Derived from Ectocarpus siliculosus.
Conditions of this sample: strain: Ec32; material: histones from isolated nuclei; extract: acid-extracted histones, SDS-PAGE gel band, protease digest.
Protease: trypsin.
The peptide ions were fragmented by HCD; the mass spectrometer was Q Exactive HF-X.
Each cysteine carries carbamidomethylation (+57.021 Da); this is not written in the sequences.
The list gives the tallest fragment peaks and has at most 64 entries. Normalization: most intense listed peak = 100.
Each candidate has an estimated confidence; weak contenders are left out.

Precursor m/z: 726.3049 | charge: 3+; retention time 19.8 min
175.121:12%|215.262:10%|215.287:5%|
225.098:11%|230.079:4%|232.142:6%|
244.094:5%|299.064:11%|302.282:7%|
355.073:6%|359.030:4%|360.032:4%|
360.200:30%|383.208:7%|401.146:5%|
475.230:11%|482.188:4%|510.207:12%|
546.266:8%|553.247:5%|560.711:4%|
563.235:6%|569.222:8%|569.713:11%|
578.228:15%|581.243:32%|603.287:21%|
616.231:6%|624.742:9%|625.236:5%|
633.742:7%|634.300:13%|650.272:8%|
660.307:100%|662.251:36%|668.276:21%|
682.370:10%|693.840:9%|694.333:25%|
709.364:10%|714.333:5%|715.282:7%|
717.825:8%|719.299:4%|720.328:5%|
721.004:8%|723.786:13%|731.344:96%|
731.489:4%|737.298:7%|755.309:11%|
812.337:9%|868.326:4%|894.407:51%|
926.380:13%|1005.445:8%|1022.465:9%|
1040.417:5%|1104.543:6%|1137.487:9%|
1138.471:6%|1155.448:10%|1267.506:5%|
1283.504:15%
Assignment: HSGGGGGASSGNNDQYAGGADQGR (0.99)
Mods: none
Molecular formula: C83H125N33O37
Theoretical neutral mass: 2175.8914 Da
Explained intensity: 71%
Backbone bonds with an ion: 18 of 23
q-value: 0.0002
Protein: RRM domain-containing protein (Esi_0012_0180, D8LDM1)
Protein's organism: Ectocarpus siliculosus
Observed mass: 2175.893 Da
Stretches of unproven order: H1-S2
Labelled peaks:
175.12  y1
232.14  y2
360.20  y3
475.23  y4
546.27  y5
603.29  y6
660.31  y7
731.34  y8
894.41  y9
1022.47  y10
1137.49  y11
225.10  b2
510.21  b7
581.24  b8
668.28  b9
755.31  b10
812.34  b11
926.38  b12
1040.42  b13
1155.45  b14
578.23  b14++
1283.50  b15
723.79  b16++
1005.45  y10-NH3
563.24  b8-H2O
650.27  b9-H2O
737.30  b10-H2O
569.22  b14-H2O++
569.71  b14-NH3++
633.74  b15-NH3++
715.28  b16-NH3++
553.25  a8
230.08  int ND
244.09  int DQ